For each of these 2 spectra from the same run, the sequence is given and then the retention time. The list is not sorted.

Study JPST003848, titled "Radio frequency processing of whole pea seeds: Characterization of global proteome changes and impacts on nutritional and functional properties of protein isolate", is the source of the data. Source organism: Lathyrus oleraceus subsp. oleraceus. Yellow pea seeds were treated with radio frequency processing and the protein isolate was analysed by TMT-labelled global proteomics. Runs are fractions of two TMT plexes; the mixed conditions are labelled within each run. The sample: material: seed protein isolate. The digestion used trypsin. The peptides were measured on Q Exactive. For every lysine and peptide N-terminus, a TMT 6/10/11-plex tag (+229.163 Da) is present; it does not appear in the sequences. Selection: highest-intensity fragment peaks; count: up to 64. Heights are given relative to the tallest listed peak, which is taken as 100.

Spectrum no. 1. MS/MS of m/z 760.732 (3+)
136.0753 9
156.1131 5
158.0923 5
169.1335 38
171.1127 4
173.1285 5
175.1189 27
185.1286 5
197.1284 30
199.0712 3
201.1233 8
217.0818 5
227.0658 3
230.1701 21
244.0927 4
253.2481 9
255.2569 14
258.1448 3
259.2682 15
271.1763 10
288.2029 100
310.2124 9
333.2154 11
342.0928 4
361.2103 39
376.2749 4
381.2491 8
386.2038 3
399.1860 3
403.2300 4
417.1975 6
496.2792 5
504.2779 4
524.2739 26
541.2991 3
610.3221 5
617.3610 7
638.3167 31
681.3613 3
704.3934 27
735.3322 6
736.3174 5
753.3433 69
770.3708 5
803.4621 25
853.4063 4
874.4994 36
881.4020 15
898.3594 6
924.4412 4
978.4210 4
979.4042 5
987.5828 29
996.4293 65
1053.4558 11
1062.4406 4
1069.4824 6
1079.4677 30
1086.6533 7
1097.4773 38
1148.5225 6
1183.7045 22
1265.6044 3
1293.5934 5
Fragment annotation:
mz,ion
136.0753,imm Y
158.0923,y1-NH3+
169.1335,internal-PV-CO
171.1127,internal-AV
173.1285,internal-SL-CO
175.1189,y1+
185.1286,internal-IA
197.1284,internal-PV
199.0712,internal-DT-H2O
201.1233,internal-SL
217.0818,internal-DT
230.1701,tag ion
244.0927,internal-DQ
258.1448,internal-AVS
271.1763,y2-NH3+
288.2029,y2+
310.2124,internal-PVI
333.2154,a1+
361.2103,b1+
381.2491,internal-PVIA
386.2038,y3-NH3+
403.2300,y3+
417.1975,internal-SLTD
496.2792,a2+
504.2779,y4+
524.2739,b2+
610.3221,a3+
617.3610,y5+
638.3167,b3+
704.3934,y6+
735.3322,b4-H2O+
736.3174,b4-NH3+
753.3433,b4+
803.4621,y7+
853.4063,a5+
874.4994,y8+
881.4020,b5+
978.4210,b6-H2O+
979.4042,b6-NH3+
987.5828,y9+
996.4293,b6+
1069.4824,a7+
1079.4677,b7-H2O+
1086.6533,y10+
1097.4773,b7+
1183.7045,y11+
1265.6044,a9+
1293.5934,b9+
Best candidate: MYNDQDTPVIAVSLTDIR
Estimated probability: 0.99
RT: 74.3 min

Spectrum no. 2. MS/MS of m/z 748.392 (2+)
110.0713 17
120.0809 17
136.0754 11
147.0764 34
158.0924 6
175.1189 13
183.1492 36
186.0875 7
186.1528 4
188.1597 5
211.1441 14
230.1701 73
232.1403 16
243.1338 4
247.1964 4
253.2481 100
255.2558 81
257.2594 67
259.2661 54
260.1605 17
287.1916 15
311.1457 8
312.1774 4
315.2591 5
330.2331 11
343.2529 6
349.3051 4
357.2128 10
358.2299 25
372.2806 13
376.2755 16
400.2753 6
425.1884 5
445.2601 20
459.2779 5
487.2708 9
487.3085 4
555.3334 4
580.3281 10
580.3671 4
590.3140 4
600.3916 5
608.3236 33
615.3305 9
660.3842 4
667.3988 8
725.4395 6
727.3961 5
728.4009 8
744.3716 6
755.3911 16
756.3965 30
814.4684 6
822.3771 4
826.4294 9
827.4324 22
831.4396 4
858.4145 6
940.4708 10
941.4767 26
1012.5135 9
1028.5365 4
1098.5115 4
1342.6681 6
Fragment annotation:
mz,ion
120.0809,imm F
136.0754,imm Y
147.0764,y1+
230.1701,tag ion
243.1338,y2-NH3+
260.1605,y2+
330.2331,a1+
357.2128,y3+
358.2299,b1+
445.2601,b2+
580.3281,a3+
590.3140,b3-H2O+
608.3236,b3+
727.3961,a4+
755.3911,b4+
826.4294,b5+
940.4708,b6+
Best candidate: QSYFANAQPLQ
Estimated probability: 0.99
RT: 54.8 min